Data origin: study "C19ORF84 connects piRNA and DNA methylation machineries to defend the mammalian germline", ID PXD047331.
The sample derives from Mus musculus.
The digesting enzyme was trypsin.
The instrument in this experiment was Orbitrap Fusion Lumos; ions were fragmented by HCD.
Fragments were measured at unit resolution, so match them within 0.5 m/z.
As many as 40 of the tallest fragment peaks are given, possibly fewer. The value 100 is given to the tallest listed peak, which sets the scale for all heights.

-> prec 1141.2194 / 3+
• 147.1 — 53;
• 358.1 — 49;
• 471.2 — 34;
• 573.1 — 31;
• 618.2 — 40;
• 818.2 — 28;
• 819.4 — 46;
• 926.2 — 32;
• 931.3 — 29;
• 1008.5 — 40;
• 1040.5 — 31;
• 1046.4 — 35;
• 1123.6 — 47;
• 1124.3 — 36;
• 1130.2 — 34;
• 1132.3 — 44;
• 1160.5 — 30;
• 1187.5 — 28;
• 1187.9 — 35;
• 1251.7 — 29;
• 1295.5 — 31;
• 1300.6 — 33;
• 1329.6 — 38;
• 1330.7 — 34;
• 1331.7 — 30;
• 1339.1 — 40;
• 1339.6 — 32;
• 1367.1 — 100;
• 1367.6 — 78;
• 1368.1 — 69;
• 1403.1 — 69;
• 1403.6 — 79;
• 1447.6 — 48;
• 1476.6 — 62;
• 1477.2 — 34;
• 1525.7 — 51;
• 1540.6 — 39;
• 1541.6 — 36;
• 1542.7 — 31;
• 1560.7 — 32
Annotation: y1 +K at 147.1; y9 at 1040.5; y10 +M(ox) at 1187.5; y11 +L at 1300.6; y12 +F at 1447.6; y13 +L at 1560.7; y19++ at 1123.6; y20++ +Q at 1187.9; y21++ +Q at 1251.7; y22++ +S at 1295.5; y23++ +S at 1339.1; y24++ +G at 1367.1; y26++ +FA at 1476.6; y27++ +Q at 1540.6; b4 at 471.2; b15++ at 818.2; b17++ +LL at 931.3; y5 or b5 at 618.2; y25++ or b25++ at 1403.1
Sequence: INDQFAGSSQQDSQELLLFLM(ox)DGLHEDLNK
Conf.: 0.90
Competing matches: none close
Modified residues: oxidation on M21; Molecular formula: C147H229N39O53S; Explained intensity: 48%; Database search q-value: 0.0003; Source protein: Ubiquitin carboxyl-terminal hydrolase 8 (Usp8, Q80U87); Measured neutral mass: 3420.636 Da; Order not fixed by the main ion series: I1-D3, F5-A6, D12-E15, D22-N29